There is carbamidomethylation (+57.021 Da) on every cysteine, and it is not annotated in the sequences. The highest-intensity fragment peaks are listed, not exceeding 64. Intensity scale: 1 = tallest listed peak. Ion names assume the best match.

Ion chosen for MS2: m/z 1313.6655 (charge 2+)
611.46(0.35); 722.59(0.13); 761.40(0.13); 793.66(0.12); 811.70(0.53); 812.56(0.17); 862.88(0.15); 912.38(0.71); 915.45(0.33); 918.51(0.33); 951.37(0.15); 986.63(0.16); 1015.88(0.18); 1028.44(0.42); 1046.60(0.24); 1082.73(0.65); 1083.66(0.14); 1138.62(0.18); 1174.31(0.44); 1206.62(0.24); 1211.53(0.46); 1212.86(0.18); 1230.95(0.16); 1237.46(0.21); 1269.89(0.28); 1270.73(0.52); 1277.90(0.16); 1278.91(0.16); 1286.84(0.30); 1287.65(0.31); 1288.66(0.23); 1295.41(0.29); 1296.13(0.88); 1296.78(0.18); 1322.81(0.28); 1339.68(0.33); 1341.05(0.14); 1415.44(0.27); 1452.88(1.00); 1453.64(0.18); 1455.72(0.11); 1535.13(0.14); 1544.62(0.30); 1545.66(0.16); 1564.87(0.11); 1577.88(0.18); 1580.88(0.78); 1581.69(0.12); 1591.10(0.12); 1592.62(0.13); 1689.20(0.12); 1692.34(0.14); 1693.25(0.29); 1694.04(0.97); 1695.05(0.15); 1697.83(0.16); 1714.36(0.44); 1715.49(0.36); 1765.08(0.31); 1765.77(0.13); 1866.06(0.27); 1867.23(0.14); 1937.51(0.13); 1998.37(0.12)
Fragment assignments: 611.46 -> y5 | 811.70 -> y7 +SI | 912.38 -> y8 +T | 1082.73 -> y10 +GL | 1211.53 -> y11 +E | 1339.68 -> y12 +Q | 1452.88 -> y13 +L | 1580.88 -> y14 +Q | 1694.04 -> y15 +L | 1765.08 -> y16 +A | 1866.06 -> y17 +T | 761.40 -> b7 | 1046.60 -> b10 +TAL | 1174.31 -> b11 +Q | 1287.65 -> b12 +L | 1544.62 -> b14 +QE | 1322.81 -> y12-NH3 | 915.45 -> b9-H2O | 1028.44 -> b10-H2O | 1697.83 -> b16-NH3 | 812.56 -> y7 13C | 1083.66 -> y10 13C | 1288.66 -> b12 13C | 1545.66 -> b14 13C | 1581.69 -> y14 13C | 1695.05 -> y15 13C | 1867.23 -> y17 13C
Possible identities:
- SQVMDEATALQLQEGLTSIEEVTK[Label:13C(6)], 99%
Modifications: a heavy SILAC label on K24
Chemical formula: C104[13C]6H186N28O43S
Calculated monoisotopic mass: 2625.3151 Da
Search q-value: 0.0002
Species: Mus musculus
Measured neutral mass: 2625.316 Da
Residues whose order the peaks leave open: S1-A7, G15-L16, S18-I19, E20-K24

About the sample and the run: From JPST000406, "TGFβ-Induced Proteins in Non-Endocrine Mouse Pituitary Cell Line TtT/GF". Sample source (organism): Mus musculus. Sample details: strain: TtT/GF; material: cultured cells; silac mix: vehicle (light) and TGFβ (heavy); fraction: fraction 1. Proteolysis: trypsin. Spectra from LTQ Orbitrap. Fragment masses are of low resolution, good to about 0.5 m/z.